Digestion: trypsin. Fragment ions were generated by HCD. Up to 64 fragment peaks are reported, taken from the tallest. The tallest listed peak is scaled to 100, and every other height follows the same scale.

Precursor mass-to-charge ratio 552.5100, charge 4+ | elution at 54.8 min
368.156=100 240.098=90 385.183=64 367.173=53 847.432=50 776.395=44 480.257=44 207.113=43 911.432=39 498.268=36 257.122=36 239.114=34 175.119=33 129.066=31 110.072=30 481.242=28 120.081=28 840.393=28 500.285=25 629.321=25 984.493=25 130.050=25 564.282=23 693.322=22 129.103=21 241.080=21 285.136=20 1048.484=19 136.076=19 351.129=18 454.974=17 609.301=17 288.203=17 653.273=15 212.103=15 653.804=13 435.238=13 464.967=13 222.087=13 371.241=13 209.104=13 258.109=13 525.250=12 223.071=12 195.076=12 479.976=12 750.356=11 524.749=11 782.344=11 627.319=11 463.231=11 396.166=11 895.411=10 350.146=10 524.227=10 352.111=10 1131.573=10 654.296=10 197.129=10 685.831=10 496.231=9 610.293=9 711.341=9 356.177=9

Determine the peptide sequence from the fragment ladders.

With a charge of 4+, the precursor at m/z 552.5100 amounts to 2206.011 Da as a neutral molecule.

The y series is read from the C-terminus and starts from water plus a proton (19.018):
y1 175.119: +156.101 = R
y2 288.203: +113.084 = L/I
y3 435.238: +147.035 = M(+15.99)
y4 564.282: +129.044 = E
y5 693.322: +129.040 = E
y6 840.393: +147.071 = F
y7 911.432: +71.039 = A
y8 1048.484: +137.052 = H
From the last y ion to the whole peptide (MH+): 1158.53 = an unassigned stretch

b-ion series, N-terminus onward, starting at 1.007 (a proton):
b2 257.122: +256.115 = a mass that would fit Q + Q
b3 385.183: +128.061 = Q
b4 498.268: +113.085 = L/I

Across the two ladders, b 498.268 to the complement of y 1048.484: 661.27 = an unassigned stretch

That gives <gap 256.115>QL<gap 661.27>HAFEEM(+15.99)LR; these steps do not settle the rest. Mass does not tell L from I, so L stands for either.

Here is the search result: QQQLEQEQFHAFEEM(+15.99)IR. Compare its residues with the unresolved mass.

The gap of 256.115 is QQ, calculated 256.117.
The gap of 661.27 is EQEQF, calculated 661.271.
Total: 2206.011 Da calculated, 2206.011 Da from the precursor.

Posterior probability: 99%
Marked peaks: 175.119 = y(1)+, 288.203 = y(2)+, 435.238 = y(3)+, 564.282 = y(4)+, 693.322 = y(5)+, 840.393 = y(6)+, 911.432 = y(7)+, 1048.484 = y(8)+, 524.749 = y(8)++, 257.122 = b(2)+, 385.183 = b(3)+, 498.268 = b(4)+, 371.241 = y(3)-CH4SO+, 500.285 = y(4)-CH4SO+, 776.395 = y(6)-CH4SO+, 847.432 = y(7)-CH4SO+, 984.493 = y(8)-CH4SO+, 653.804 = y(10)-NH3++, 782.344 = y(12)-NH3++, 239.114 = b(2)-H2O+, 240.098 = b(2)-NH3+, 367.173 = b(3)-H2O+, 368.156 = b(3)-NH3+, 480.257 = b(4)-H2O+, 481.242 = b(4)-NH3+, 609.301 = b(5)-H2O+, 209.104 = internal HA, 258.109 = internal EQ, 285.136 = internal FH, 110.072 = immonium H, 120.081 = immonium F, 525.250 = y(8)++ iso1